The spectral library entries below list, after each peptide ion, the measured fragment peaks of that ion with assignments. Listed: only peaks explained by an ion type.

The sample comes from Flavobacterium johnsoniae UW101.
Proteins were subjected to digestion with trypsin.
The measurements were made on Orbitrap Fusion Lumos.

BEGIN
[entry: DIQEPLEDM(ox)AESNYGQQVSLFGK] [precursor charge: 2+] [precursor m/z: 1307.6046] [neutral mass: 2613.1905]
        mz   Relative assignment
--------------------------------
   551.319        100         y5
   351.203         88         y3
   963.526         61         y9
   201.123         59         a2
   204.134         52         y2
   455.214         45   int PLED
  1327.663         44        y12
   357.177         43         b3
   258.108         41     int QE
   340.187         32    int EPL
   650.387         31         y6
  1126.589         30        y10
   464.287         29         y4
   229.118         26         b2
   778.446         24         y7
  1456.703         21        y13
   486.220         21         b4
  1240.631         20        y11
  1527.739         20        y14
   211.144         19     int PL
   183.149         18  int PL-CO
  1065.496         14  y19^2 13C
   602.250         13 int PLEDM(ox)
   673.288         13 int PLEDM(ox)A
   374.102         12 int EDM(ox)-H2O
   566.246         11     b5-NH3
  1725.808         11  y16-CH4SO
  1064.996         10      y19^2
   240.098          9 int QE-H2O
   761.419          9     y7-NH3
   230.113          9  int QE-CO
  1610.774          8  y15-CH4SO
   906.506          8         y8
   186.123          8     y2-H2O
   889.481          7     y8-NH3
  1439.686          7    y13-NH3
   392.113          6 int EDM(ox)
   355.161          6    int QEP
  1789.810          6        y16
  1310.635          6    y12-NH3
   825.395          6         b7
   463.149          5 int EDM(ox)A
END
Probability: 0.99

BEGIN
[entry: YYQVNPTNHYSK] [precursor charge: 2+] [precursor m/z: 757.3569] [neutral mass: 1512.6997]
        mz   Relative assignment
--------------------------------
   846.409        100         y7
   299.139         89         a2
   960.452         73         y8
   136.075         68     imm(Y)
   455.192         47         b3
  1059.519         43         y9
   327.134         30         b2
   292.129         22     int YQ
   943.428         21     y8-NH3
  1170.555         18    y10-NH3
   534.266         18         y4
   648.310         17         y5
   829.387         17     y7-NH3
   613.273         16  int PTNHY
   200.139         14  int QV-CO
   585.284         14  y10-H2O^2
   234.145         13         y2
   397.207         13         y3
  1187.577         11        y10
   700.305         11 int PTNHYS
   450.209         11   int PTNH
   749.356         10         y6
   828.399          9     y7-H2O
   391.198          9    int YQV
   228.134          8     int QV
   942.442          8     y8-H2O
  1042.493          7     y9-NH3
   554.262          6         b4
  1169.567          6    y10-H2O
   423.711          6       y7^2
   147.113          6         y1
   342.177          5    int QVN
   252.109          5     int NH
   301.129          5     int HY
   631.287          4     y5-NH3
   668.310          4         b5
   731.347          4     y6-H2O
  1041.510          4     y9-H2O
   129.102          4     y1-H2O
  1117.509          4         b9
END
Probability: 0.99

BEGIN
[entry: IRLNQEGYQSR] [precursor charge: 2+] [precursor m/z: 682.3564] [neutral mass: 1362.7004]
        mz   Relative assignment
--------------------------------
   253.165        100     b2-NH3
  1094.518         95         y9
   673.847         88 prec-NH3^2
   610.291         54         y5
   673.351         52 prec-H2O^2
   981.435         49         y8
   974.504         44         b8
   175.118         37         y1
   754.414         36         b6
  1233.587         34    y10-NH3
   617.300         34  y10-NH3^2
  1102.560         32         b9
   867.394         31         y7
   946.508         27         a8
   262.150         26         y2
   270.191         23         b2
   811.439         20         b7
   136.075         12     imm(Y)
END
Probability: 0.99